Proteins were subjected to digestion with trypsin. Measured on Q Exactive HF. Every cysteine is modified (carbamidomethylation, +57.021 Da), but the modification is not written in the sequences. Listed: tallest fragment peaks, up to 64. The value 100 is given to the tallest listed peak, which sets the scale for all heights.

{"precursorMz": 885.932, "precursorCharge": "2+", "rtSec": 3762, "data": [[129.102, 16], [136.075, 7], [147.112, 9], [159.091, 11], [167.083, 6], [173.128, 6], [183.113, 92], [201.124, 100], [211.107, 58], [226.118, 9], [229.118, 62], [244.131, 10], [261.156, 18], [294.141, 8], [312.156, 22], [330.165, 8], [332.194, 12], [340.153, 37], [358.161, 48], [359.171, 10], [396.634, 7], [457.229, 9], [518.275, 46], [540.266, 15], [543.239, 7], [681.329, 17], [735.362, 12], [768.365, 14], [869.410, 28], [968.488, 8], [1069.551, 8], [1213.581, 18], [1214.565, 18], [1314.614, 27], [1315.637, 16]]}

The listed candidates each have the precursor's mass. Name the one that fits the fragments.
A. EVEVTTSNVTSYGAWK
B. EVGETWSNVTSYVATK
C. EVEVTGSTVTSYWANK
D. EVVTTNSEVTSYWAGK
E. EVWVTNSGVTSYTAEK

C = EVEVTGSTVTSYWANK. A count of matched b and y ions gives 6 for A, 3 for B, 14 for C, 2 for D and 2 for E.

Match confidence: 99%
Peak identities:
ion	m/z
y1+	147.112
y2+	261.156
y3+	332.194
y4+	518.275
y5+	681.329
y6+	768.365
y7+	869.410
y8+	968.488
y9+	1069.551
y11+	1213.581
y12+	1314.614
b2+	229.118
b3+	358.161
b4+	457.229
y1-H2O+	129.102
y2-NH3+	244.131
b2-H2O+	211.107
b3-H2O+	340.153
b5-H2O+	540.266
a2+	201.124
a3+	330.165
Y immonium	136.075
W immonium	159.091